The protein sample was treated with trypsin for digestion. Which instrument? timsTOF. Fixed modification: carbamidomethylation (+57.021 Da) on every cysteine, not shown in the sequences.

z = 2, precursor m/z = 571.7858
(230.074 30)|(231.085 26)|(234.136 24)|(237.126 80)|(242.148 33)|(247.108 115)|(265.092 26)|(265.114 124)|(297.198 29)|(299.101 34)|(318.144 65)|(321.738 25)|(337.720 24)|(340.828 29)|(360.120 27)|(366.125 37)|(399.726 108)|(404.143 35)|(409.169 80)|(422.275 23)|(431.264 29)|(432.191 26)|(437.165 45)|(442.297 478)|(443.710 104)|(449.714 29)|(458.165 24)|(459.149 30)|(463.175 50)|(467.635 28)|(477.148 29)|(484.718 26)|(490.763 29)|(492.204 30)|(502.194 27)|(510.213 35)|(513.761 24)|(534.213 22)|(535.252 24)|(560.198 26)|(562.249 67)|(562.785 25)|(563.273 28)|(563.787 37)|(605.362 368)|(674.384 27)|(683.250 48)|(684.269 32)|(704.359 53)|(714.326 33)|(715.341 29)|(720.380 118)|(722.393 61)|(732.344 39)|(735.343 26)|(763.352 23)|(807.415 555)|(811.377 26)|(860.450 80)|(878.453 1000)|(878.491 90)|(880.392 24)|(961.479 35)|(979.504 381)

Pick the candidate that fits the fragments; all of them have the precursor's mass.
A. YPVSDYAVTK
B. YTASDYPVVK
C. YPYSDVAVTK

Candidate B: YTASDYPVVK. The matched b and y ions number 2 for A, 7 for B and 1 for C.

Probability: 99%
Peak labels: a2 237.126 | b2-H2O 247.108 | b2 265.114 | b3-H2O 318.144 | internal SDY 366.125 | internal ASDY 437.165 | y4 442.297 | internal SDYP 463.175 | prec-H2O^2+ 562.785 | prec-NH3^2+ 563.273 | y5 605.362 | b6-H2O 683.250 | y6 720.380 | y7 807.415 | y8-H2O 860.450 | y8 878.453 | y9-H2O 961.479 | y9 979.504